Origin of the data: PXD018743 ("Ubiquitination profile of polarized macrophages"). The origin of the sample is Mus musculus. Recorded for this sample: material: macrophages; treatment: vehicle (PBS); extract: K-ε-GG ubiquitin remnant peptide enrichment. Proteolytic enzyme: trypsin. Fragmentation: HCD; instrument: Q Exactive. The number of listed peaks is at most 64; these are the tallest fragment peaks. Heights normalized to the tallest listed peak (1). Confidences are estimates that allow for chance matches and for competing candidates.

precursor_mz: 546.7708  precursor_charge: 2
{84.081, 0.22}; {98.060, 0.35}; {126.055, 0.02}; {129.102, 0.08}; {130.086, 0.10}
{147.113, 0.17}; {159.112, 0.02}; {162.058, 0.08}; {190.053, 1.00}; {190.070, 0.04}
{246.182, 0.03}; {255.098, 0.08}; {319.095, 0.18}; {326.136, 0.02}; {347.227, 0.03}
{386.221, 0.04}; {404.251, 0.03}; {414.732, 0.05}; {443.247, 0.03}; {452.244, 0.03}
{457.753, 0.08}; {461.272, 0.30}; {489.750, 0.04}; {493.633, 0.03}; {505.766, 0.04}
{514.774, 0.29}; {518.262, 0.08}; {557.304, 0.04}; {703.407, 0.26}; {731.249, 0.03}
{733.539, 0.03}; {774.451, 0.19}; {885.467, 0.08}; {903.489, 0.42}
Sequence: [Acetyl]-M[Oxidation]EAK[GG]GGTVK [99%]
Mods: acetylation on the N-terminus, oxidation on M1 and a diglycine remnant of ubiquitin on K4
Formula: C44H77N13O17S
Precursor mass error: -1.0 ppm
Matched intensity: 80%
Protein: Annexin A4 (Anxa4, P97429)
Protein positions: 1-9
Order not fixed by the main ion series: none
Marked peaks: 147.113 [y1+], 246.182 [y2+], 347.227 [y3+], 404.251 [y4+], 461.272 [y5+], 703.407 [y6+], 774.451 [y7+], 903.489 [y8+], 452.244 [y8++], 190.053 [b1+], 319.095 [b2+], 129.102 [y1-H2O+], 130.086 [y1-NH3+], 885.467 [y8-H2O+], 443.247 [y8-H2O++], 255.098 [b2-CH4SO+], 326.136 [b3-CH4SO+], 162.058 [a1+], 514.774 [p-CH4SO++], 84.081 [imm. K-NH3]